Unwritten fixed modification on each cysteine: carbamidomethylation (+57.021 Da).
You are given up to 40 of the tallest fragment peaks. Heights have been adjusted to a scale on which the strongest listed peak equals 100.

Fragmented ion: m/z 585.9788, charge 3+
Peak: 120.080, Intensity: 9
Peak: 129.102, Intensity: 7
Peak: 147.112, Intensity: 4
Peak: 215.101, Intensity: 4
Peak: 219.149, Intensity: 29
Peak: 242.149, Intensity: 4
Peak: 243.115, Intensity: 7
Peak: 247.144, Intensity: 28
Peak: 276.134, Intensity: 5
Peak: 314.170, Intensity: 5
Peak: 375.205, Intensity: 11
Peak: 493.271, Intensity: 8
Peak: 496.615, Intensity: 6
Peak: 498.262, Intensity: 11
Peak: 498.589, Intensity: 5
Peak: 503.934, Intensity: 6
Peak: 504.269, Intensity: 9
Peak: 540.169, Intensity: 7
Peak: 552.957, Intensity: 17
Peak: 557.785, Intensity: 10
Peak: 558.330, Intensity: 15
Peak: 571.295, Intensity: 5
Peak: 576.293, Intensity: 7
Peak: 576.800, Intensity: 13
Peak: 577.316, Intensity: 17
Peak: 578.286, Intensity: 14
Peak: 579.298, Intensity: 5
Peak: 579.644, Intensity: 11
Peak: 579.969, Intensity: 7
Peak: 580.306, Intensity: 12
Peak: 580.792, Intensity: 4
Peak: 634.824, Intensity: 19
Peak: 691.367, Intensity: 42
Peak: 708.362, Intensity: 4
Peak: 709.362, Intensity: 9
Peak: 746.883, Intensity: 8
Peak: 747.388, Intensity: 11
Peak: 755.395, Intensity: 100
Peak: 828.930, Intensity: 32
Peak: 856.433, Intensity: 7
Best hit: VFQLIFYFKEHER
ID confidence: 0.90
Molecular formula: C86H122N20O20
Calculated monoisotopic mass: 1754.9144 Da
Intensity explained: 68%
Observed mass: 1754.915 Da
Residues whose order the peaks leave open: F6-R13
Peak labels:
y8^2	578.286
y9^2	634.824
y10^2	691.367
y11^2	755.395
y11^3	503.934
y12^2	828.930
y12^3	552.957
b2	247.144
b3	375.205
y11-NH3^2	746.883
a2	219.149
prec-NH3^3	580.306
int(QL)	242.149
int(FQ)	276.134
int(IFYF)	571.295
imm. F	120.080
y11^3 M+1	504.269
y11-NH3^2 M+1	747.388

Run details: Sample conditions: run type: standard. These are HCD spectra. No biological sample was used; the peptides were synthesised.